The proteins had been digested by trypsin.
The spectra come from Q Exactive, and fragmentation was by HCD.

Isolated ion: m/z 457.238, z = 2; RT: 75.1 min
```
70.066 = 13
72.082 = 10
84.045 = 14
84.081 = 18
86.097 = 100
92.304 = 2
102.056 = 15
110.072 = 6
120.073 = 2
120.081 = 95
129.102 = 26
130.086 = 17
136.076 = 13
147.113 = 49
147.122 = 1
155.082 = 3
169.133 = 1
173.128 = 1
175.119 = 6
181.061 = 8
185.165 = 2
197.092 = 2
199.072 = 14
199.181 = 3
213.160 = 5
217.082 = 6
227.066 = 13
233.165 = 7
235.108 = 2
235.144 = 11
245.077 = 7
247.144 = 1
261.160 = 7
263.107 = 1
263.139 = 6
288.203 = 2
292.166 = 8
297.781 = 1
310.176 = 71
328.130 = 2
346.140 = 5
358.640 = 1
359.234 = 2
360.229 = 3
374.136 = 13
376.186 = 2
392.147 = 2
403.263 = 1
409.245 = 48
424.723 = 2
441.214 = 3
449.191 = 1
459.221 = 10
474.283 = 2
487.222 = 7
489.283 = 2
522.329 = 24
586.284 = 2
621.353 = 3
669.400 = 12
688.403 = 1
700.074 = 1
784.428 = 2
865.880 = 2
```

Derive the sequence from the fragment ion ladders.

Precursor: m/z 457.238; charge: 2+; neutral mass: 912.461 Da.

y series read C-terminus first; origin at water plus a proton (19.018):
y1 147.113: +128.095 = K
y2 310.176: +163.063 = Y
y3 409.245: +99.069 = V
y4 522.329: +113.084 = L/I
y5 669.400: +147.071 = F
y6 784.428: +115.028 = D
Mass difference, last y ion to MH+: 129.04 = E

b fragments, read from the N-terminus, starting with one proton (1.007):
b2 245.077: +244.070 = a gap consistent with D + E, or M(+15.99) + P
b3 392.147: +147.070 = F

This spectrum was matched to EDFLVYK, which has a computed mass of 912.459 Da. Note that the steps do not separate L from I.

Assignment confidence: 0.99
Peak annotations: 72.08: immonium V, 84.05: immonium E-H2O, 84.08: immonium K-NH3, 86.10: immonium L/I, 102.06: a1, 120.08: immonium F, 129.10: y1-H2O, 130.09: y1-NH3, 136.08: immonium Y, 147.11: y1, 185.17: LV-CO internal, 213.16: LV internal, 217.08: a2, 227.07: b2-H2O, 233.17: FL-CO internal, 235.14: VY-CO internal, 245.08: b2, 261.16: FL internal, 263.14: VY internal, 292.17: y2-H2O, 310.18: y2, 360.23: FLV internal, 374.14: b3-H2O, 376.19: DFL internal, 392.15: b3, 409.25: y3, 487.22: b4-H2O, 522.33: y4, 586.28: b5-H2O, 669.40: y5, 784.43: y6